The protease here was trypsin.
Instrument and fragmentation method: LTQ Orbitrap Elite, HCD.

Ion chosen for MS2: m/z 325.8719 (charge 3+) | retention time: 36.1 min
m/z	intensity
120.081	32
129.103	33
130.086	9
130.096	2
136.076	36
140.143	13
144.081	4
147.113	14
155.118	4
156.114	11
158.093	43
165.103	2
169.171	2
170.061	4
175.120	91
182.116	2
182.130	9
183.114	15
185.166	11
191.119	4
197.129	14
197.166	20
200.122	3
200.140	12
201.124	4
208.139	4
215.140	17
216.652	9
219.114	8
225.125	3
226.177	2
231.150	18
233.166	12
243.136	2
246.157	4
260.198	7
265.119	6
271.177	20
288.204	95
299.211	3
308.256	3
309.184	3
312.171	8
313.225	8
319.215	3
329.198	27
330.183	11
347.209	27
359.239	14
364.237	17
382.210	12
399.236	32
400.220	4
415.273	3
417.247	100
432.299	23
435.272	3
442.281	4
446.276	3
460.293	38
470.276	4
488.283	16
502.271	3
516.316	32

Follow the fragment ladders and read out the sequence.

Neutral mass 974.594 Da (precursor m/z 325.8719, 3+).

Reading from the C-terminal end, the y series starts at water plus a proton (19.018):
y1 175.120: +156.102 = R
y2 288.204: +113.084 = L/I
y3 417.247: +129.043 = E
y4 516.316: +99.069 = V
The last y ion falls 459.29 short of MH+, which corresponds to an unresolved gap

b ions read from the N-terminal end; the starting point is a proton (1.007):
b2 200.140: +199.133 = a gap that may be A + K (this step gives no order)
b3 347.209: +147.069 = F
b4 460.293: +113.084 = L/I

Partial sequence: [199.133 Da]FLVELR. Leu and Ile weigh the same, so both are written L.

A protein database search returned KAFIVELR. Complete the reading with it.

The gap of 199.133 is KA, calculated 199.132.
The whole peptide comes to 974.591 Da, against 974.594 measured.

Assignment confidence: 99%
Fragment matches: {"175.120": "y1", "288.204": "y2", "417.247": "y3", "516.316": "y4", "200.140": "b2", "347.209": "b3", "460.293": "b4", "158.093": "y1-NH3", "271.177": "y2-NH3", "399.236": "y3-H2O", "400.220": "y3-NH3", "200.122": "y3-H2O 2+", "182.130": "b2-H2O", "183.114": "b2-NH3", "329.198": "b3-H2O", "330.183": "b3-NH3", "165.103": "b3-H2O 2+", "442.281": "b4-H2O", "319.215": "a3", "432.299": "a4", "191.119": "internal AF-CO", "215.140": "internal EL-CO", "219.114": "internal AF", "225.125": "internal EL-H2O", "243.136": "internal EL", "120.081": "imm(F)"}